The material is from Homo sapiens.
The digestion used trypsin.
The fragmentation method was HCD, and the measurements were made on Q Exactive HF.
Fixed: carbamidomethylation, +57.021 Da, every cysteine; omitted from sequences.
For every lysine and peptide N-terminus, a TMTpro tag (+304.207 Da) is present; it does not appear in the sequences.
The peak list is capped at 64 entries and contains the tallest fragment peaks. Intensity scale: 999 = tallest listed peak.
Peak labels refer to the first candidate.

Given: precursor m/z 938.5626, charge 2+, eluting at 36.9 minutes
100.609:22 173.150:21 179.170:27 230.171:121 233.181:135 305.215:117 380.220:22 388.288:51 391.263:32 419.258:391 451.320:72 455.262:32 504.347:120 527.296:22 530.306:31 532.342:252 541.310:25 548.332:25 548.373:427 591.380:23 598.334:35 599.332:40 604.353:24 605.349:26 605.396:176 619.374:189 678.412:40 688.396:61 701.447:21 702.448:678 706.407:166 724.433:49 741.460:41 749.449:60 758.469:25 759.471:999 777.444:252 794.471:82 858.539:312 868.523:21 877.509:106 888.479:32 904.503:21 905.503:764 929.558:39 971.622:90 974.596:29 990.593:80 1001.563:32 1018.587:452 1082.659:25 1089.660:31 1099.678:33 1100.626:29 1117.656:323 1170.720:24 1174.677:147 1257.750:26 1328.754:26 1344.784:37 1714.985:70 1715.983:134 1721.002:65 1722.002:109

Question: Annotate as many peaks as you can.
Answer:
- y1, 451.320
- y2, 548.373
- y3, 605.396
- y4, 702.448
- y5, 759.471
- y6, 858.539
- y7, 971.622
- y8, 1099.678
- y9, 1170.720
- y10, 1257.750
- y11, 1344.784
- b1, 419.258
- b2, 532.342
- b3, 619.374
- b4, 706.407
- b5, 777.444
- b6, 905.503
- b7, 1018.587
- b8, 1117.656
- b9, 1174.677
- b11, 1328.754
- y8-NH3, 1082.659
- b4-H2O, 688.396
- b6-NH3, 888.479
- b7-NH3, 1001.563
- b8-NH3, 1100.626
- a1, 391.263
- a2, 504.347
- a3, 591.380
- a4, 678.412
- a5, 749.449
- a6, 877.509
- a7, 990.593
- a8, 1089.660
- precursor-H2O++, 929.558
- intact tag, 305.215

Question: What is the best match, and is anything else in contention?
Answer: NISSAQIVGPGPK
Match probability: 0.99

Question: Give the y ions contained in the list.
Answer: y1, y2, y3, y4, y5, y6, y7, y8, y9, y10 and y11.

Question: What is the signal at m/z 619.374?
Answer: m/z 619.374 is identified as b3, representing the first 3 residues (NIS), charge 1+.